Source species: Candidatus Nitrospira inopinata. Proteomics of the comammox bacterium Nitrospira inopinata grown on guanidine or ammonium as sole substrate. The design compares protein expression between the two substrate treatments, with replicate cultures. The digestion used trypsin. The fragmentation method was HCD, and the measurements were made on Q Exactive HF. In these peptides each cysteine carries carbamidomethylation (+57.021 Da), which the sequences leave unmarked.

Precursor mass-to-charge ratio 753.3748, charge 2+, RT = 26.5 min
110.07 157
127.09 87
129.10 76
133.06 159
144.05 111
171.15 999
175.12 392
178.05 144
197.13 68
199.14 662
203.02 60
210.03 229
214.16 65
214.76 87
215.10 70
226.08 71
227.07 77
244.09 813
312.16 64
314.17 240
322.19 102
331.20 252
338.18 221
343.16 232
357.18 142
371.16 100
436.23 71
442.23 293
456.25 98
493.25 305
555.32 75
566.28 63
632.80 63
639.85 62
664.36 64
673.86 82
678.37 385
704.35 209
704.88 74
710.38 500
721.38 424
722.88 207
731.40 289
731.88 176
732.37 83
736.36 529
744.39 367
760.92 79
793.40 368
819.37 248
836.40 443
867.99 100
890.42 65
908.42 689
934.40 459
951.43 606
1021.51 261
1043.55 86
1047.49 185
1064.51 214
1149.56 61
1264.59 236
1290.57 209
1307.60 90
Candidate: VVDQIDDGK[Carbamyl]GNFR
Conf.: high, 90%
PTMs: carbamylation on K9
Precursor error: +5.3 ppm
Share of listed intensity explained: 53%
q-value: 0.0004
Observed mass: 1504.735 Da
Annotated peaks:
ion	m/z
y1	175.12
y2	322.19
y3	436.23
y4	493.25
y5	664.36
y6	721.38
y7	836.40
y8	951.43
y9	1064.51
y11	1307.60
b2	199.14
b3	314.17
b4	442.23
b5	555.32
y6-NH3	704.35
y7-NH3	819.37
y8-NH3	934.40
y9-NH3	1047.49
y11-NH3	1290.57
a2	171.15
VD internal	215.10
DQ internal	244.09
VDQ internal	343.16
DQI internal	357.18
VDQI internal	456.25